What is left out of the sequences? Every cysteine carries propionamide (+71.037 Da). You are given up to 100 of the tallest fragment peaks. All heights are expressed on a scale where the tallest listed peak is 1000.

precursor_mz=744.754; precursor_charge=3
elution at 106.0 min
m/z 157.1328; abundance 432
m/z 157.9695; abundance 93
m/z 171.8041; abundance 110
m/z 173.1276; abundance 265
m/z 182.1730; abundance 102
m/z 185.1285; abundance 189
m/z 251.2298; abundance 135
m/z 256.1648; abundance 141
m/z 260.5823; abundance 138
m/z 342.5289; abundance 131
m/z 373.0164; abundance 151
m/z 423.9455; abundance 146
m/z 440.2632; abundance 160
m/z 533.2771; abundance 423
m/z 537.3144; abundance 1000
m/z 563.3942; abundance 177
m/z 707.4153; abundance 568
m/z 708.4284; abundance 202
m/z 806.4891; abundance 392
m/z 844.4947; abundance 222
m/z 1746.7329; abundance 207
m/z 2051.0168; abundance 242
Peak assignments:
| m/z | ion |
|---|---|
| 440.2632 | y4+ |
| 537.3144 | y5+ +P |
| 707.4153 | y7+ +GI |
| 806.4891 | y8+ +V |
| 185.1285 | b2+ +AI |
| 256.1648 | b3+ +A |
| 157.1328 | a2+ |
Peptide call: AIAADNKPLGQFSLVGIPPAPR
Reliability: strong
Modified residues: none
Molecular formula: C102H166N28O28
Calculated monoisotopic mass: 2231.2426 Da
Backbone bonds with an ion: 6 of 21
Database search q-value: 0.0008
Taxon: Acyrthosiphon pisum
Order not shown by the fragments: A1-I2, A4-L14, G16-I17, P19-R22

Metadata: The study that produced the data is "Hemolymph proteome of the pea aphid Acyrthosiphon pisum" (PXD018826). The analysed material came from Acyrthosiphon pisum. Peptides were generated by digestion with trypsin. The instrument was Q Exactive.